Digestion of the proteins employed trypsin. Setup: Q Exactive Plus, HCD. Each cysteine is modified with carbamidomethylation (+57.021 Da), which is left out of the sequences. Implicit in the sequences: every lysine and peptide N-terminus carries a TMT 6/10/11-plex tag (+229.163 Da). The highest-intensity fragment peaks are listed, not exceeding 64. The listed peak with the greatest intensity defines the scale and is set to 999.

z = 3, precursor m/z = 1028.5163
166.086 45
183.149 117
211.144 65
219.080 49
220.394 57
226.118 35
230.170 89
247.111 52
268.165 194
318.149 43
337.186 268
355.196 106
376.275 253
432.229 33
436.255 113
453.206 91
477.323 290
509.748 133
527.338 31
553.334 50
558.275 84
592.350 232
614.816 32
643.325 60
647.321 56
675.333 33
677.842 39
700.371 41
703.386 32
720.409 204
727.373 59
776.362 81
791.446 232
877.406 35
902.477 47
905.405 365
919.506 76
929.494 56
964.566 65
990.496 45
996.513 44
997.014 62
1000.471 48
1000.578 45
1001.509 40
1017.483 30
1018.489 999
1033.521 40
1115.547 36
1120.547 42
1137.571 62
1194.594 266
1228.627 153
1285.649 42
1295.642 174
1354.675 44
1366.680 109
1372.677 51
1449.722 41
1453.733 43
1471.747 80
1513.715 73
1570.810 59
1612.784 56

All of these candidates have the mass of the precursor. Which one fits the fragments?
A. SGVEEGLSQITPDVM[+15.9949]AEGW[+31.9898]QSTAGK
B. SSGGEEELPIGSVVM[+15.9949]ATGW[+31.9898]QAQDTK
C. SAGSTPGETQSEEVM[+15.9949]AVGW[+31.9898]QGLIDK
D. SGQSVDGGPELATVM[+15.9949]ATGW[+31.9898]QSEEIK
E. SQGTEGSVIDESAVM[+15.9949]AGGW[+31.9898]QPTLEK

The answer is B. Series b and y, matched ions: 3 for A, 23 for B, 1 for C, 1 for D and 1 for E.

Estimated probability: 90%
Ion assignments:
* 183.149 = LP-CO internal
* 211.144 = LP internal
* 219.080 = M[+15.9949]A internal
* 230.170 = whole tag
* 247.111 = VM[+15.9949] internal
* 268.165 = PIG internal
* 318.149 = VM[+15.9949]A internal
* 355.196 = PIGS internal
* 376.275 = y1
* 477.323 = y2
* 553.334 = PIGSVV internal
* 592.350 = y3
* 647.321 = b5
* 675.333 = y10-NH3^2
* 703.386 = y4-NH3
* 720.409 = y4
* 776.362 = b6
* 791.446 = y5
* 877.406 = a7
* 902.477 = y6-NH3
* 905.405 = b7
* 919.506 = y6
* 990.496 = a8
* 1000.471 = b8-H2O
* 1018.489 = b8
* 1033.521 = y17^2
* 1115.547 = b9
* 1120.547 = y7-NH3
* 1137.571 = y7
* 1194.594 = y8
* 1228.627 = b10
* 1285.649 = b11
* 1295.642 = y9
* 1354.675 = b12-H2O
* 1366.680 = y10
* 1372.677 = b12
* 1449.722 = y11-CH4SO
* 1453.733 = b13-H2O
* 1471.747 = b13
* 1513.715 = y11
* 1570.810 = b14
* 1612.784 = y12